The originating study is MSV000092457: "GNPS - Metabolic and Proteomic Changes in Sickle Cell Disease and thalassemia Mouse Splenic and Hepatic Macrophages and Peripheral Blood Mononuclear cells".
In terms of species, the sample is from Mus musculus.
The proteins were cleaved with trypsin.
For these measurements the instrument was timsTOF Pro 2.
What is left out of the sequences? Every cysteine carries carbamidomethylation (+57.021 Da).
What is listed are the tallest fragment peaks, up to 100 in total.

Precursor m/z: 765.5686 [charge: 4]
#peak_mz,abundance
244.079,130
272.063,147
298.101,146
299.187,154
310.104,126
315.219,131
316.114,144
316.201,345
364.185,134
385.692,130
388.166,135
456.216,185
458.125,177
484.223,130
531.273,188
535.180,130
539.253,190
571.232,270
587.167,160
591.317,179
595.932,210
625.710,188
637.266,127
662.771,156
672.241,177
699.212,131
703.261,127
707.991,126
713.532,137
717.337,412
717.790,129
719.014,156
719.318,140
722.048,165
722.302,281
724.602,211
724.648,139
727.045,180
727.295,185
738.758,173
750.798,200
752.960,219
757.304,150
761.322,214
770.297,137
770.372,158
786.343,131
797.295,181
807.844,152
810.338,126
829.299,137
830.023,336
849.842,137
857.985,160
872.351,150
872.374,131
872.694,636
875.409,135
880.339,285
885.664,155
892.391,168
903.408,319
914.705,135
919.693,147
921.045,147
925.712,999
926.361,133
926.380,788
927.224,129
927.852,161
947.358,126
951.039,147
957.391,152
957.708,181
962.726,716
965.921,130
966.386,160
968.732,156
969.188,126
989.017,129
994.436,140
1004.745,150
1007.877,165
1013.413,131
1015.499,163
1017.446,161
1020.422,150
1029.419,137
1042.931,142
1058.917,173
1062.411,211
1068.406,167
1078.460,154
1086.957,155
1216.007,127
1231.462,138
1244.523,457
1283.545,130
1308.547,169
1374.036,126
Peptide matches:
#1 GVQCEGEEINCHDKQEENDAGETDPAK - highly likely, 90%
Calculated monoisotopic mass: 3058.2516 Da | Precursor error: -2.1 ppm | Bonds covered: 10 of 26 | Source protein: Non-SMC condensin I complex, subunit G (Ncapg, E9PWG6) | Protein's organism: Mus musculus | Residues the ladder does not order: G1-Q3, E5-G6, E7-I9, N10-C11, H12-E16, D19-A20, G21-E22, T23-K27
Ion assignments:
531.273,y5
717.337,y7
903.408,y9
1017.446,y10
892.391,y16^2+
1029.419,y18^2+
810.338,y21^3+
872.374,y23^3+
925.712,y24^3+
957.391,b16^2+
770.372,y8-H2O
385.692,y8-H2O^2+
1020.422,y18-H2O^2+
1013.413,b17-NH3^2+
761.322,prec-NH3^4+